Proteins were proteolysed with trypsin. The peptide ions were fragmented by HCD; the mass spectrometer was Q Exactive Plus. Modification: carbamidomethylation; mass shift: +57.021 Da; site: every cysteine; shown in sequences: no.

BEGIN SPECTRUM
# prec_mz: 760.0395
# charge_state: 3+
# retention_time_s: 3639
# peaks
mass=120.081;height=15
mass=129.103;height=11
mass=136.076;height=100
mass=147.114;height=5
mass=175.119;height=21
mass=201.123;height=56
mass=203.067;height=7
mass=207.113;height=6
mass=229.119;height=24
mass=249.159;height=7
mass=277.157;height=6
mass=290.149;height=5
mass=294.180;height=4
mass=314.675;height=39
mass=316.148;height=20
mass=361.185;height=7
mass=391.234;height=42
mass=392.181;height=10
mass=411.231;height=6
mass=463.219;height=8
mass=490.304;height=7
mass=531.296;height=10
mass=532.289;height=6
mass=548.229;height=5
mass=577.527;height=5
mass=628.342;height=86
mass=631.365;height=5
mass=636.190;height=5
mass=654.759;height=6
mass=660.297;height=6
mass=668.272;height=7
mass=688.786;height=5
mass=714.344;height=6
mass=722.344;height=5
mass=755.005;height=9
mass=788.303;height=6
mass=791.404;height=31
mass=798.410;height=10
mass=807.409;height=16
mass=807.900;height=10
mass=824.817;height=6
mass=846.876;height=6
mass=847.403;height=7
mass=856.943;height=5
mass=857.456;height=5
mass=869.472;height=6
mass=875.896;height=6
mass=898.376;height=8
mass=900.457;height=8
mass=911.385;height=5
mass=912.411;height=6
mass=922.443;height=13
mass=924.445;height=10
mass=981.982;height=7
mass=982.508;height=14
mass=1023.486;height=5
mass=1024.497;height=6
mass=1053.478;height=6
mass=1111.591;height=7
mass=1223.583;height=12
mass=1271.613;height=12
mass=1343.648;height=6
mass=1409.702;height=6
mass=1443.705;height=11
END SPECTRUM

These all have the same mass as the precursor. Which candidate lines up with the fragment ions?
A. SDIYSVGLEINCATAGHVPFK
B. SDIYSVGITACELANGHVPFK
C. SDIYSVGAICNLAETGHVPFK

B

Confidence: fairly confident, 90%
Marked peaks: 147.114 y1+; 294.180 y2+; 391.234 y3+; 490.304 y4+; 869.472 y8+; 1111.591 y10+; 1271.613 y11+; 1443.705 y13+; 807.409 y15++; 856.943 y16++; 900.457 y17++; 981.982 y18++; 203.067 b2+; 316.148 b3+; 722.344 b7+; 129.103 y1-H2O+; 277.157 y2-NH3+; 798.410 y15-H2O++; 548.229 b5-H2O+; 392.181 int. DIY; 120.081 immonium F; 136.076 immonium Y